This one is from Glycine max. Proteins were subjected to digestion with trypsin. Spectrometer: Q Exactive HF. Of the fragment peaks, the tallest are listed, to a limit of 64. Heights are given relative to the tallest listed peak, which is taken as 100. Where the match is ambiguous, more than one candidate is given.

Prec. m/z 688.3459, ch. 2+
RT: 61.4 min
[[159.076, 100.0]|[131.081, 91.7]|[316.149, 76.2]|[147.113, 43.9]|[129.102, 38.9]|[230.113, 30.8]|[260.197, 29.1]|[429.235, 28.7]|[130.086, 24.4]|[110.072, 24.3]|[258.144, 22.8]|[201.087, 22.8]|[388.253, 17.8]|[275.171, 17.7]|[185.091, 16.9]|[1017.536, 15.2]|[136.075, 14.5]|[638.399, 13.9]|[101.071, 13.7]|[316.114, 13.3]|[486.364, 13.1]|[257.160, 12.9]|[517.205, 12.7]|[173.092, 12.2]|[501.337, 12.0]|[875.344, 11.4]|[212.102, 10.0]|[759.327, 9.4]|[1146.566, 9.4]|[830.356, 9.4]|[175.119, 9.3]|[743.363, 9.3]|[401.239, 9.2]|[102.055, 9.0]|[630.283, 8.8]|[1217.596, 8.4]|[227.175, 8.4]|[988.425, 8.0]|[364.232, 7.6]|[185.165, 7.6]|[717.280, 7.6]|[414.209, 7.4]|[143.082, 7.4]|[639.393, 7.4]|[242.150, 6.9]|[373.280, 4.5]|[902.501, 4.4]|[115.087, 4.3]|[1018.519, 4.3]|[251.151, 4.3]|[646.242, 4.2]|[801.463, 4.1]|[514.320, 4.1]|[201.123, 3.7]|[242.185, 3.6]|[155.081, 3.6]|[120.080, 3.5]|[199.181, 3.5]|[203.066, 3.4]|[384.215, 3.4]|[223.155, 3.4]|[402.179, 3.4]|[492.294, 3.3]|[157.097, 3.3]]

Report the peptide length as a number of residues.
12 amino acid residues.

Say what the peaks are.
{"159.076": "b(2)", "131.081": "a(2)", "147.113": "y(1)", "129.102": "y(1)-18", "230.113": "b(3)", "130.086": "y(1)-17", "110.072": "imm H", "258.144": "y(2)-17", "201.087": "AE internal", "388.253": "y(3)", "275.171": "y(2)", "1017.536": "y(8)", "136.075": "imm Y", "638.399": "y(5)", "101.071": "imm Q", "316.114": "AED internal", "257.160": "y(2)-18", "517.205": "DTYH internal", "173.092": "AE-28 internal", "501.337": "y(4)", "875.344": "b(8)", "212.102": "b(3)-18", "1146.566": "y(9)", "401.239": "y(6)(2+)", "102.055": "imm E", "1217.596": "y(10)", "227.175": "II internal", "988.425": "b(9)", "364.232": "HII internal", "414.209": "YHI internal", "143.082": "AA internal", "242.150": "IQ internal", "902.501": "y(7)", "115.087": "AA-28 internal", "251.151": "HI internal", "801.463": "y(6)", "199.181": "II-28 internal", "223.155": "HI-28 internal", "402.179": "TYH internal", "492.294": "HIIQ internal"}

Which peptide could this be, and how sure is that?
1. SAAEDTYHIIQK, 0.99

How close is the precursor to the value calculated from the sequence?
The theoretical m/z is 688.3462, which gives an error of -0.5 ppm.